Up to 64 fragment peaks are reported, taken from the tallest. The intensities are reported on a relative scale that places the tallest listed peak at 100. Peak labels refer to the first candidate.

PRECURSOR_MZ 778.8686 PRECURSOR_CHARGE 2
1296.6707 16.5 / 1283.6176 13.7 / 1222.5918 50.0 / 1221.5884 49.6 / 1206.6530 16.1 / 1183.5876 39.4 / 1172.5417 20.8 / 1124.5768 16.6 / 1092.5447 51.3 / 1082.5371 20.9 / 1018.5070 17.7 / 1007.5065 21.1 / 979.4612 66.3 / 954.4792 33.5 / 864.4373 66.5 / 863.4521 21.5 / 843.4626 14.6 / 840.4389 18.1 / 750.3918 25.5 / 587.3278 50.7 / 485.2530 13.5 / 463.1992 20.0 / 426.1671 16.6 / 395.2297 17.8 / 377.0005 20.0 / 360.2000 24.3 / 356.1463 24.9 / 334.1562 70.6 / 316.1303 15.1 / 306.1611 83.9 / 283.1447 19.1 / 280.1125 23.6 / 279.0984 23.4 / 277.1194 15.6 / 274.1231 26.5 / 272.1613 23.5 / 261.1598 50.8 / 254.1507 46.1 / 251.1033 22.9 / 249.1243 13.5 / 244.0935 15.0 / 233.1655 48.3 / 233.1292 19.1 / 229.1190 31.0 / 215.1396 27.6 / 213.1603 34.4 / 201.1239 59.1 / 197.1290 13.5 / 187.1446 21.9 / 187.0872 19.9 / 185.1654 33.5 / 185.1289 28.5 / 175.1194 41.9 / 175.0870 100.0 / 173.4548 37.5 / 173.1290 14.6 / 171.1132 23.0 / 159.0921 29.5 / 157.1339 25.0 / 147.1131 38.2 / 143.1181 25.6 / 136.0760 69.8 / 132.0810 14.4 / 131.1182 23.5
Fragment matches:
mz,ion
147.1131,y1
274.1231,b2
395.2297,y3
863.4521,y7
1007.5065,y9
1283.6176,y11
Interpretation: IC(cam)FEGSPEEIFTK [fairly confident, 90%]
Calculated monoisotopic mass: 1555.7228 Da | Error: -0.1 ppm | Share of listed intensity explained: 7% | Protein: ABC transporter, ATP-binding protein (HMPREF0397_1558, D5REC3) | Position in protein: 218-230 | Protein's organism: Fusobacterium nucleatum | Order not shown by the fragments: I1-C2, F3-E4, G5-S6, P7-I10, F11-T12
Further peaks fit a co-eluting peptide: FWEIDNYGGIGQR, charge 2, m/z 777.87; its peaks: y1 175.1194, b2 334.1562, y3 360.2000, b3 463.1992, y6 587.3278, y7 750.3918, y8 864.4373, y9 979.4612, y10 1092.5447, y11 1221.5884

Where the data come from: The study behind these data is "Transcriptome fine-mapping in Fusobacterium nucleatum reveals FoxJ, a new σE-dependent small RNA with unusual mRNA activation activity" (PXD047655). The sample material stems from Fusobacterium nucleatum subsp. nucleatum ATCC 23726. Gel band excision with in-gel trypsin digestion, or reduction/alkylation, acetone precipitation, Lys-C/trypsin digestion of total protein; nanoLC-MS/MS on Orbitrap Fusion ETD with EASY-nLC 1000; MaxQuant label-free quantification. Experimental condition: strain: ATCC 23726; material: cells; genome: NZ_CP028109.1. Proteins were subjected to digestion with trypsin. Instrument = Orbitrap Fusion; fragmentation = HCD.